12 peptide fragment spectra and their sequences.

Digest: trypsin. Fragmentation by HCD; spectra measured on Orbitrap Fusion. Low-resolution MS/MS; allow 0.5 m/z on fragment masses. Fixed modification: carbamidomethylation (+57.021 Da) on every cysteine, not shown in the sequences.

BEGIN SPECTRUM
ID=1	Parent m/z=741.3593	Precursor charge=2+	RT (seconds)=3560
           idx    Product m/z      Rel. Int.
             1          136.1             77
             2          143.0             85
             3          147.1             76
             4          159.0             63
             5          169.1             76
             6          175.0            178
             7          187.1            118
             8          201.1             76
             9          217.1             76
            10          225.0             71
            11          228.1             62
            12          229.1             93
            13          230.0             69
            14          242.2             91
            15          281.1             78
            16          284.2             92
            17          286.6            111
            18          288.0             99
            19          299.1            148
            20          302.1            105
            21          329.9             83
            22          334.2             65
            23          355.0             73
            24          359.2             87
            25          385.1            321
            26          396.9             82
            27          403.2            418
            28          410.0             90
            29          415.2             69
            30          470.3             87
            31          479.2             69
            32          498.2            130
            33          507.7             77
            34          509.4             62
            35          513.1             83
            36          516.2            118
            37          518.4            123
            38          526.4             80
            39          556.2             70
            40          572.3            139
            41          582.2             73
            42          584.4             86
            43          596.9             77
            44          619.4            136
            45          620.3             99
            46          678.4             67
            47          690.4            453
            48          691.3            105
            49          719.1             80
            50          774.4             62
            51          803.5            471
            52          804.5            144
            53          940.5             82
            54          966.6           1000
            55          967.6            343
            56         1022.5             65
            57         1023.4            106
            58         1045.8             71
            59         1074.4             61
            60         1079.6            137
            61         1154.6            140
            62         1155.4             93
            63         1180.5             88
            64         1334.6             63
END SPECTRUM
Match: DADTIYLATDLDR
Certainty: 99%
Runners-up: none
Modified residues: none; Mass error: -0.3 ppm; Measured neutral mass: 1480.704 Da
Assignments:
136.1: Y immonium
159.0: a2+
169.1: b2-H2O+
175.0: y1+
187.1: b2+
284.2: b3-H2O+
302.1: b3+
385.1: b4-H2O+
403.2: y3+ or b4+
498.2: b5-H2O+
516.2: b5+
518.4: y4+
619.4: y5+
690.4: y6+
691.3: y6+ isotope
774.4: b7-H2O+
803.5: y7+
804.5: y7+ isotope
966.6: y8+
967.6: y8+ isotope
1079.6: y9+ or b10+

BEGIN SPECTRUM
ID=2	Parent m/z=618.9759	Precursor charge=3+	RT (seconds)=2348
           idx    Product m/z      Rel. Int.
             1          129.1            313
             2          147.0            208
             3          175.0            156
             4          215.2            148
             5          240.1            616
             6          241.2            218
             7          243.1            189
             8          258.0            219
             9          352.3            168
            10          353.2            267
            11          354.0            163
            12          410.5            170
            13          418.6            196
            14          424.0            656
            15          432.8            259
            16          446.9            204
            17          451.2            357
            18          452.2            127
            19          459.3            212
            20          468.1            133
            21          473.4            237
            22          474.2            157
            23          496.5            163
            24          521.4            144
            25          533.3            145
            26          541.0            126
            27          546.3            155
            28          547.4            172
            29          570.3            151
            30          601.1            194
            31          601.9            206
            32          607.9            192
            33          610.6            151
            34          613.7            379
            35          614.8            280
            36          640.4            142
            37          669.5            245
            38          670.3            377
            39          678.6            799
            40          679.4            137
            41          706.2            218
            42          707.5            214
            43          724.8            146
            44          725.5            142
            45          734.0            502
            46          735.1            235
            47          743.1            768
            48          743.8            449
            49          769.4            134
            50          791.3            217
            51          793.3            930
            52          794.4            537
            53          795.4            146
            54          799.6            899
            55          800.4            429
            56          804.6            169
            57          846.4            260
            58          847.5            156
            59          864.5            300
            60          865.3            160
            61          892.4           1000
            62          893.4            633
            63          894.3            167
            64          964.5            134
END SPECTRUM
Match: ITHVPTNTVVSCQNER
Certainty: 99%
Runners-up: none
Modified residues: only the fixed ones; Mass error: +0.3 ppm; Measured neutral mass: 1853.906 Da
Assignments:
175.0: y1+
215.2: b2+
352.3: b3+
432.8: b8++
446.9: y7++
451.2: b4+
452.2: b4+ isotope
473.4: b9-H2O++
496.5: y8++
546.3: y4+
706.2: y5+
793.3: y6+
794.4: y6+ isotope
864.5: b8+
865.3: b8+ isotope
892.4: y7+
893.4: y7+ isotope

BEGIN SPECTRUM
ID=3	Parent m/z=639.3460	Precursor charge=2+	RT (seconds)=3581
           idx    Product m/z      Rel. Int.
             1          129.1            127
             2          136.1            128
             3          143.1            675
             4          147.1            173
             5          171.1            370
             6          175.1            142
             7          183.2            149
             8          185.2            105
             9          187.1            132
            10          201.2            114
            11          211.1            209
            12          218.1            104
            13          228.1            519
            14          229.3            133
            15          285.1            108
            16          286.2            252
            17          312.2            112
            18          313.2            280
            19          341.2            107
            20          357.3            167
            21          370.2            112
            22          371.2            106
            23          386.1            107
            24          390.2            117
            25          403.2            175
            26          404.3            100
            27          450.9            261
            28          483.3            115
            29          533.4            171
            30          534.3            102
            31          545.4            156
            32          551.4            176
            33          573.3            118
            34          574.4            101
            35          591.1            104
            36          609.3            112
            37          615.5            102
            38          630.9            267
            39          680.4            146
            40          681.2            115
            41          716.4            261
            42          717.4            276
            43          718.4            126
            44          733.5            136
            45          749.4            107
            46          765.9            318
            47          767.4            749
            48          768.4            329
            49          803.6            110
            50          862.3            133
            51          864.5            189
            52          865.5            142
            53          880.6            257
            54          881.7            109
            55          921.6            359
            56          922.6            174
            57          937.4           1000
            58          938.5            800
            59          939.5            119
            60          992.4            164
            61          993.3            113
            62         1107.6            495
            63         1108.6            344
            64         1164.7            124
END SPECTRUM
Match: AVGLGLSETFGAR
Certainty: 99%
Runners-up: none
Modified residues: none; Mass error: -0.1 ppm; Measured neutral mass: 1276.677 Da
Assignments:
143.1: a2+
171.1: b2+
175.1: y1+
228.1: b3+
286.2: y3-NH3+
313.2: a4+
341.2: b4+
370.2: a5+
483.3: a6+
551.4: y5+
680.4: y6+
767.4: y7+
768.4: y7+ isotope
937.4: y9+
1107.6: y11+
1108.6: y11+ isotope

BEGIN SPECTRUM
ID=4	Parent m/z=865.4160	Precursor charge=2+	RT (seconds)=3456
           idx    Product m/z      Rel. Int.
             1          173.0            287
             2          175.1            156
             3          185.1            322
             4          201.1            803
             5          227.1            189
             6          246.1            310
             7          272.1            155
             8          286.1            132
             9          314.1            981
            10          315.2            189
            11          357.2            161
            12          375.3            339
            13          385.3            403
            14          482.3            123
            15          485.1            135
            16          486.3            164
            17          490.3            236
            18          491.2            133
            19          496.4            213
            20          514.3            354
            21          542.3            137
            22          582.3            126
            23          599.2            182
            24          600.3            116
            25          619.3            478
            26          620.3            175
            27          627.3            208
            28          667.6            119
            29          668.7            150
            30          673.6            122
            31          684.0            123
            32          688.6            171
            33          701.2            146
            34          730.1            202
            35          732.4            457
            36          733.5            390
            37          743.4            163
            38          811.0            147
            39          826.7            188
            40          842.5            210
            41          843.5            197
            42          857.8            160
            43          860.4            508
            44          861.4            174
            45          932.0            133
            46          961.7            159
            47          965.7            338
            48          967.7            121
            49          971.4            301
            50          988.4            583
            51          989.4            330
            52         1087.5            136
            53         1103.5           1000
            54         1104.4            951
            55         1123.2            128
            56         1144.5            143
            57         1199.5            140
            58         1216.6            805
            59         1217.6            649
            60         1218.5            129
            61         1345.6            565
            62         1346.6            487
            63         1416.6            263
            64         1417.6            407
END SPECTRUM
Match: AELAELDQQIEDEAR
Certainty: 99%
Runners-up: none
Modified residues: none; Mass error: +0.5 ppm; Measured neutral mass: 1728.817 Da
Assignments:
173.0: a2+
175.1: y1+
201.1: b2+
246.1: y2+
286.1: a3+
314.1: b3+
357.2: y3-H2O+ or a4+
375.3: y3+
385.3: b4+
486.3: a5+
490.3: y4+
514.3: b5+
619.3: y5+
620.3: y5+ isotope
627.3: b6+
732.4: y6+
842.5: y7-H2O+ or a8+
860.4: y7+
861.4: y7+ isotope
988.4: y8+
989.4: y8+ isotope
1103.5: y9+
1199.5: y10-NH3+
1216.6: y10+
1217.6: y10+ isotope
1345.6: y11+
1346.6: y11+ isotope
1416.6: y12+

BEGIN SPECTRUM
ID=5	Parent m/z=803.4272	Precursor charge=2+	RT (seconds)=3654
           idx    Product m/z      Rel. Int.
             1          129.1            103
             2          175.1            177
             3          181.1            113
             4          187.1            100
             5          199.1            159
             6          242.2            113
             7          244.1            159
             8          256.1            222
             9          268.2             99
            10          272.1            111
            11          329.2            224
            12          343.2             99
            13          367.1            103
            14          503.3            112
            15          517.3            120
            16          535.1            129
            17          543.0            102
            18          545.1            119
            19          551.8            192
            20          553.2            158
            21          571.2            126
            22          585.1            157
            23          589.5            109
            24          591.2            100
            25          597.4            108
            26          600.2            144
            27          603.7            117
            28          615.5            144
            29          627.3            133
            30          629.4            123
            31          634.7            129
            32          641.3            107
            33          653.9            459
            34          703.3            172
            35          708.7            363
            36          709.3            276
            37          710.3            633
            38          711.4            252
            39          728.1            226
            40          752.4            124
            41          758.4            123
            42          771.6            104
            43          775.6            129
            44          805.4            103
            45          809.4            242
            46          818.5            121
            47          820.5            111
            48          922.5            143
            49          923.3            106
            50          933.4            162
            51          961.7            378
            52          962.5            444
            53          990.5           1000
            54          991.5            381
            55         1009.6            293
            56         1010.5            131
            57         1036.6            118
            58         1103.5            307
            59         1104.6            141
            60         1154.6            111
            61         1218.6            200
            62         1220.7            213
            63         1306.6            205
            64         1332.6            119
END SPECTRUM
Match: ADIPTVSLVGYTNAGK
Certainty: 90%
Runners-up: none
Modified residues: none; Mass error: -0.7 ppm; Measured neutral mass: 1604.840 Da
Assignments:
129.1: y1-H2O+
187.1: b2+
272.1: a3+
597.4: b6+
653.9: y13++
710.3: y7+
711.4: y7+ isotope
809.4: y8+
922.5: y9+
923.3: y9+ isotope
1009.6: y10+
1010.5: y10+ isotope
1306.6: y13+

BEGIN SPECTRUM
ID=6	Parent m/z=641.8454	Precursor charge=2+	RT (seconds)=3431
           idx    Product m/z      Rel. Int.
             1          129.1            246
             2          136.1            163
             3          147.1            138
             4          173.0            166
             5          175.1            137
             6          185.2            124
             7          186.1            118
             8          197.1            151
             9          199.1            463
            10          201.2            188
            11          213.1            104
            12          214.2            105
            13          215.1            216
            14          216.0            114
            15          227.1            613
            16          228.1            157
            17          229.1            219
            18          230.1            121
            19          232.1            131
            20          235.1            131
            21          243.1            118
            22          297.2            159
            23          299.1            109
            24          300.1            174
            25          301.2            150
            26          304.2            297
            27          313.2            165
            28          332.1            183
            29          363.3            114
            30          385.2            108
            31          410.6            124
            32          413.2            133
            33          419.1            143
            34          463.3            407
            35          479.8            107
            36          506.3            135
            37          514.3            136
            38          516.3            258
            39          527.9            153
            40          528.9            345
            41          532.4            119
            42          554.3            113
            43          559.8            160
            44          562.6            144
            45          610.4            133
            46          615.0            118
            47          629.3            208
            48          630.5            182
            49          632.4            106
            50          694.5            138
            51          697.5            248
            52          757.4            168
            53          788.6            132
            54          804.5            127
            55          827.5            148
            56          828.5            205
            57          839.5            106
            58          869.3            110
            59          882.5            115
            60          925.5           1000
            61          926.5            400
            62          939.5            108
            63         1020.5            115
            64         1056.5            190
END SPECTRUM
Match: LLMPAQLPDER
Certainty: 99%
Runners-up: none
Modified residues: none; Mass error: +0.9 ppm; Measured neutral mass: 1281.676 Da
Assignments:
175.1: y1+
199.1: a2+
227.1: b2+
304.2: y2+
419.1: y3+
463.3: y8++
516.3: y4+
528.9: y9++
629.3: y5+
757.4: y6+
828.5: y7+
925.5: y8+
926.5: y8+ isotope
1056.5: y9+

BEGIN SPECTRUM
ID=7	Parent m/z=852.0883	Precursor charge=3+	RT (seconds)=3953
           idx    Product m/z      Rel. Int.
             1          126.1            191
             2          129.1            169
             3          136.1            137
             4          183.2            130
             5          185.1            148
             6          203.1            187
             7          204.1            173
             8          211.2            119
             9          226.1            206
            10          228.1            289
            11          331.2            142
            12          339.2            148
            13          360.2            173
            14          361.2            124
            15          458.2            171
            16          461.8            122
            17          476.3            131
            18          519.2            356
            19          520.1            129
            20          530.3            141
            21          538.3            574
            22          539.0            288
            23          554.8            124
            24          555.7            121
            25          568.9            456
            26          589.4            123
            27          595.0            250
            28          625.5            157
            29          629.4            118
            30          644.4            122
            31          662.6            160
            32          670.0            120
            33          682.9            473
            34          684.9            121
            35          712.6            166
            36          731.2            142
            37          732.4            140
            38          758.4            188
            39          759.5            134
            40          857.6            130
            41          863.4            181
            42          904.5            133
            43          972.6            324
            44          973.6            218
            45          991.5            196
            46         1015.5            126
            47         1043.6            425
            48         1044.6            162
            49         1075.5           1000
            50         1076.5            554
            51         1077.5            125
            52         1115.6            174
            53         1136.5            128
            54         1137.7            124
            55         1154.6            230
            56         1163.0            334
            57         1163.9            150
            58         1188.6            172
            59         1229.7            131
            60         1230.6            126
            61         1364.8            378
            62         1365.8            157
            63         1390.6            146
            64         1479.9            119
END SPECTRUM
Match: VMPQIAKPGDDDVLPDMAQGDTLK
Certainty: 99%
Runners-up: none
Modified residues: none; Mass error: -0.9 ppm; Measured neutral mass: 2553.243 Da
Assignments:
129.1: y1-H2O+
203.1: a2+
331.2: y6++
458.2: y4-H2O+
461.8: b9++
476.3: y4+
519.2: b10++
538.3: y10++
595.0: y11++
644.4: y12++ or y6-NH3+
863.4: y8+
904.5: b9-H2O+
1075.5: y10+
1076.5: y10+ isotope
1163.0: y22++
1188.6: y11+
1479.9: b14+

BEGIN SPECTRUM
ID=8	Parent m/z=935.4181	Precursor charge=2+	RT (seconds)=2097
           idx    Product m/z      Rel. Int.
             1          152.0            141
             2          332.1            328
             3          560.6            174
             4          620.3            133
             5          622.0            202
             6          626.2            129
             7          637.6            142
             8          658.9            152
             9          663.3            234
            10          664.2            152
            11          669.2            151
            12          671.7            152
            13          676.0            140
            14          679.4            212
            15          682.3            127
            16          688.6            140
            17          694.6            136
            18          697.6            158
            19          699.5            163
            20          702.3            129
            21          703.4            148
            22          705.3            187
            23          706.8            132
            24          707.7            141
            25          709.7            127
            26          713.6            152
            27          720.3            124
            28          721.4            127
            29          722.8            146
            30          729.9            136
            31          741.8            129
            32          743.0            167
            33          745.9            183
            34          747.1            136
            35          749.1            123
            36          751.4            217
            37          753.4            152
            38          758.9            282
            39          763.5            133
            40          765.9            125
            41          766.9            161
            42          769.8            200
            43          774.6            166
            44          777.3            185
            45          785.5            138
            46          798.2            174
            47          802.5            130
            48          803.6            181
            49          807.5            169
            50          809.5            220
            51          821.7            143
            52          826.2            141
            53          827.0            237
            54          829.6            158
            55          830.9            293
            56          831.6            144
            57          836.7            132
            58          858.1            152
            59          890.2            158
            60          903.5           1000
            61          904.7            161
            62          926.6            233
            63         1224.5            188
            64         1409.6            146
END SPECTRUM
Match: M(ox)ALEGKDDNEMGTTSVR
Certainty: 90%
Runners-up: none
Modified residues: oxidation on M1; Mass error: -1.5 ppm; Measured neutral mass: 1868.822 Da
Assignments:
332.1: b3+
620.3: y6+
751.4: y7+
926.6: prec-H2O++
1224.5: y11+
1409.6: y13+

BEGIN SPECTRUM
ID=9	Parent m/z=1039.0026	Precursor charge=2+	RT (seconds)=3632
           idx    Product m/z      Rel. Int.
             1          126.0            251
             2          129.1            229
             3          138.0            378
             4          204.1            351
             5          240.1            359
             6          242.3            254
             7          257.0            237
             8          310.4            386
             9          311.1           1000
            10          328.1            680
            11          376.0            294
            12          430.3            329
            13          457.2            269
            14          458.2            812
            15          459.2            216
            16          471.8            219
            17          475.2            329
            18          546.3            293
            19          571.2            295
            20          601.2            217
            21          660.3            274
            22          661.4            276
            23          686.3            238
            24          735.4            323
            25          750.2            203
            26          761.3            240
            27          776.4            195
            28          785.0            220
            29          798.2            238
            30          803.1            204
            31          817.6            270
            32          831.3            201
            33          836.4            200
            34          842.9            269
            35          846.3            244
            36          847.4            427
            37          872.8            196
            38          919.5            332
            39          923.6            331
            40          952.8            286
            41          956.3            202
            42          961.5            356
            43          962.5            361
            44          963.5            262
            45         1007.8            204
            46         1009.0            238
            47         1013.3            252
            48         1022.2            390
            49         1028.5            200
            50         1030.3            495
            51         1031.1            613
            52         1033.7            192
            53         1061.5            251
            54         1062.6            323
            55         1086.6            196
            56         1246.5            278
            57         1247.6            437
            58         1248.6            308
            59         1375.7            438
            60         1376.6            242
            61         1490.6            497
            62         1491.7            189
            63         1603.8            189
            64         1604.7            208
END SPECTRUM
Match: QQAFIDGAWVDADNGQTIK
Certainty: 90%
Runners-up: none
Modified residues: none; Mass error: -0.3 ppm; Measured neutral mass: 2075.991 Da
Assignments:
129.1: y1-H2O+
240.1: b2-NH3+
242.3: y2-H2O+
257.0: b2+
311.1: b3-NH3+
328.1: b3+
457.2: b4-H2O+
458.2: b4-NH3+
459.2: b4-NH3+ isotope
475.2: b4+
546.3: y5+
571.2: b5-NH3+
660.3: y6+
686.3: b6-NH3+
831.3: b8+
846.3: y8+
961.5: y9+
1030.3: prec-H2O++
1246.5: y11+

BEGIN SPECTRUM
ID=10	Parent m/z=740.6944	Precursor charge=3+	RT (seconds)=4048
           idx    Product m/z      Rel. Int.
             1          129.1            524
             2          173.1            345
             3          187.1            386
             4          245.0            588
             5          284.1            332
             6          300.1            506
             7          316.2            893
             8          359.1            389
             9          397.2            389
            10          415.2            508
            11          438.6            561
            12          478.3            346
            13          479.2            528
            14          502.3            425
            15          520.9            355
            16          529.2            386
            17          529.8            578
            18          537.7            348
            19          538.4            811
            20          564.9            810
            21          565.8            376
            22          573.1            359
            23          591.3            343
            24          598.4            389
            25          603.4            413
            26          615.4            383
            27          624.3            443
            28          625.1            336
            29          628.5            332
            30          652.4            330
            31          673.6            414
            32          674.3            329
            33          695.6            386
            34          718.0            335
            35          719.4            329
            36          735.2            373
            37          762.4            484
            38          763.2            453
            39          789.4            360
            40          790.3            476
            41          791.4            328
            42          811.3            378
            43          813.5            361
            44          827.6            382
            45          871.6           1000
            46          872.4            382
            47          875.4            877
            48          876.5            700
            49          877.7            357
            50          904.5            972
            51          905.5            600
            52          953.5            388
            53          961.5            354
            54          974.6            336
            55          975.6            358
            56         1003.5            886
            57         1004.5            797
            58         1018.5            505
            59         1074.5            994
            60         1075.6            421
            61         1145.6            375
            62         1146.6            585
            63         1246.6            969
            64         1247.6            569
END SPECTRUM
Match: M(ox)PAYPWLVTAAVDSSHTETK
Certainty: 99%
Runners-up: none
Modified residues: oxidation on M1; Mass error: +2.0 ppm; Measured neutral mass: 2219.061 Da
Assignments:
129.1: y1-H2O+
245.0: b2+
316.2: b3+
478.3: y4+
479.2: b4+
537.7: y10++
615.4: y5+
673.6: y13++
762.4: b6+
789.4: y7+
871.6: y16++
875.4: b7+
904.5: y8+
905.5: y8+ isotope
1003.5: y9+
1074.5: y10+
1145.6: y11+
1146.6: b10+
1246.6: y12+
1247.6: y12+ isotope

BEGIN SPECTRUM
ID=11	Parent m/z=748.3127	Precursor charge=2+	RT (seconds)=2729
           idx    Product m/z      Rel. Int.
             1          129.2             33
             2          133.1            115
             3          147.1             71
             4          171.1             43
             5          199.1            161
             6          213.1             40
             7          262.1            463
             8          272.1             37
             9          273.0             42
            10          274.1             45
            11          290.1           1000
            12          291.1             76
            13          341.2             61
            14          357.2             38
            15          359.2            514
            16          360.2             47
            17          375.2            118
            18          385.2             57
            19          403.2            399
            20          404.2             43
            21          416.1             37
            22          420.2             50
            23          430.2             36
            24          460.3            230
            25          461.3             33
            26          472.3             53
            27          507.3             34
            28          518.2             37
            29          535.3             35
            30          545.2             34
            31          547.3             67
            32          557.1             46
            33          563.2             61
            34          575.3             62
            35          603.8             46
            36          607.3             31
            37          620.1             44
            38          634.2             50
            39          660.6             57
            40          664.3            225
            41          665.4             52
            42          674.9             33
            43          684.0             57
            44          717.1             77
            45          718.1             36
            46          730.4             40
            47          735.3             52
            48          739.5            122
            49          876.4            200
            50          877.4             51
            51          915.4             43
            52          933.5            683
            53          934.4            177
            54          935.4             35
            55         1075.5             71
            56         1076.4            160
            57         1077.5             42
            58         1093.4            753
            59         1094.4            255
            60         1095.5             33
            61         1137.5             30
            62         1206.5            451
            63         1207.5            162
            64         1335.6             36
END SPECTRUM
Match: CEICGPDGFTPDK
Certainty: 99%
Runners-up: none
Modified residues: only the fixed ones; Mass error: -0.7 ppm; Measured neutral mass: 1494.611 Da
Assignments:
133.1: a1+
147.1: y1+
262.1: y2+ or a2+
272.1: b2-H2O+
290.1: b2+
341.2: y3-H2O+
359.2: y3+
360.2: y3+ isotope
375.2: a3+
385.2: b3-H2O+
403.2: b3+
404.2: b3+ isotope
460.3: y4+
461.3: y4+ isotope
535.3: a4+
545.2: b4-H2O+
547.3: y10++
563.2: b4+
603.8: y11++
607.3: y5+
664.3: y6+
665.4: y6+ isotope
717.1: b6+
718.1: b6+ isotope
739.5: prec-H2O++
876.4: y8+
877.4: y8+ isotope
915.4: y9-H2O+
933.5: y9+
934.4: y9+ isotope
1075.5: y10-H2O+
1076.4: y10-NH3+
1077.5: y10-NH3+ isotope
1093.4: y10+
1094.4: y10+ isotope
1137.5: b10+
1206.5: y11+
1207.5: y11+ isotope
1335.6: y12+

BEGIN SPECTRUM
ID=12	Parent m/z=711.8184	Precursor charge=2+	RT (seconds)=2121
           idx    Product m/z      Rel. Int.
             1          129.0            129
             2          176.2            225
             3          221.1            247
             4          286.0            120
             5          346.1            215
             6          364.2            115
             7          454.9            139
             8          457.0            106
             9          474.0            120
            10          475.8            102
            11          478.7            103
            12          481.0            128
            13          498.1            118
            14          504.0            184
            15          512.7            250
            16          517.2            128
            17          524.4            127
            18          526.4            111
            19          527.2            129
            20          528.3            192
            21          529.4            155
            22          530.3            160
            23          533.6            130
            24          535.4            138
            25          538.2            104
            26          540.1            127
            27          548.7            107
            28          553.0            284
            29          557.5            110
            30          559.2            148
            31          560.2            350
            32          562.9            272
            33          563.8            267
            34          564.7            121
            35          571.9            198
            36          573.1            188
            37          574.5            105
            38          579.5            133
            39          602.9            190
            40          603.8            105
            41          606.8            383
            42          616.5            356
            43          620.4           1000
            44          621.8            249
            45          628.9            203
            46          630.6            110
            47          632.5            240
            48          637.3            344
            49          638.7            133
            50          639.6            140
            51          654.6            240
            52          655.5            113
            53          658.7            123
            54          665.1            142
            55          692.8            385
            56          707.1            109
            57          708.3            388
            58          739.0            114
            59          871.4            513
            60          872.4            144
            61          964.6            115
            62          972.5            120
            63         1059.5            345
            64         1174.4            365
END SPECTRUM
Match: FTDSTYAYQGGGR
Certainty: 99%
Runners-up: none
Modified residues: none; Mass error: +0.8 ppm; Measured neutral mass: 1421.622 Da
Assignments:
221.1: a2+
346.1: y4+ or b3-H2O+
364.2: b3+
530.3: y10++
637.3: y6+
708.3: y7+
871.4: y8+
872.4: y8+ isotope
972.5: y9+
1059.5: y10+
1174.4: y11+